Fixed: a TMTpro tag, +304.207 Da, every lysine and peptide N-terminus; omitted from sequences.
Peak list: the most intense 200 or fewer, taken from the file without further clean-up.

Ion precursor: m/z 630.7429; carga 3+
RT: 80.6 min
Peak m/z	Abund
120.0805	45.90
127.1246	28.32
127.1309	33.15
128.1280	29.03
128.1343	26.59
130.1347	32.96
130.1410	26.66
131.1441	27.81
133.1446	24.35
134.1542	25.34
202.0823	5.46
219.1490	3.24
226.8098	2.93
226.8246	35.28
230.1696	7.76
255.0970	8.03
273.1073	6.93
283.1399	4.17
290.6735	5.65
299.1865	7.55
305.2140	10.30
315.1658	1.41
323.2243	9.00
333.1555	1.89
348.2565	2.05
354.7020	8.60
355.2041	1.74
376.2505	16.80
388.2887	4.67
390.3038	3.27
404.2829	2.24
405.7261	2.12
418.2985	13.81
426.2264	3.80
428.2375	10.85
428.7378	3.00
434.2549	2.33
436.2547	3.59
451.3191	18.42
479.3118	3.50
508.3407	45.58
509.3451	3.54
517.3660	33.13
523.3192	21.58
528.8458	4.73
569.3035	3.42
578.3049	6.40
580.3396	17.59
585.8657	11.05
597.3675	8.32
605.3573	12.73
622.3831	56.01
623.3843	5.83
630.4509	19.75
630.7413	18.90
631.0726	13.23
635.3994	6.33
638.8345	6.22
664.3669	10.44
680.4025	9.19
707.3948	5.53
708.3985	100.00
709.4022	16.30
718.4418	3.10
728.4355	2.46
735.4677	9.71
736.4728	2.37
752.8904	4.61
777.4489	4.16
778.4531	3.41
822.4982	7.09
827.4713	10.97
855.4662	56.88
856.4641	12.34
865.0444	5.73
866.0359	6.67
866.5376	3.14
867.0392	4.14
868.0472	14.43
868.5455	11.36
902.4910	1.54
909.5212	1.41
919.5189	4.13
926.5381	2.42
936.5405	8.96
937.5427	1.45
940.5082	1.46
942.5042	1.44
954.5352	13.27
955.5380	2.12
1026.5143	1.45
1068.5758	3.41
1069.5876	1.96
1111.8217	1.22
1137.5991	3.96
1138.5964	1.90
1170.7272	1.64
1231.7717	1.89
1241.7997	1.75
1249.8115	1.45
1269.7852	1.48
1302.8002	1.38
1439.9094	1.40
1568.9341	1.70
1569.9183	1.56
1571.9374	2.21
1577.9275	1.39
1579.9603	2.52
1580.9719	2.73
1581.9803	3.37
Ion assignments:
508.3407,y2+
127.1309,tag reporter
130.1347,tag reporter
128.1280,tag reporter
127.1246,tag reporter
131.1441,tag reporter
130.1410,tag reporter
128.1343,tag reporter
134.1542,tag reporter
133.1446,tag reporter
630.7413,parent+++
451.3191,y1+
631.0726,parent+++ M+1
585.8657,b8++
305.2140,whole tag
635.3994,b9++
528.8458,b7++
509.3451,y2+ M+1
479.3118,b6++
728.4355,b4-NH3+
1241.7997,a9+
1170.7272,b8+
1269.7852,b9+
1439.9094,b11+
Ranked matches:
1. GRLNVLVNVLGK (90%)
PTMs: only the fixed ones | Calculated mass: 1889.2071 Da | Precursor error: -0.1 ppm | Observed mass: 1889.207 Da
Likely interfering peptide: AFGQFVNSLNGK, 3+, precursor 630.70. Ions: b2+ 523.3192, b3+ 580.3396, y3+ 622.3831, b4+ 708.3985, y4+ 735.4677, y5+ 822.4982, b5+ 855.4662, y6+ 936.5405, b6+ 954.5352, b7+ 1068.5758

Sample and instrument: For digestion, trypsin was used. Instrument = Orbitrap Fusion Lumos.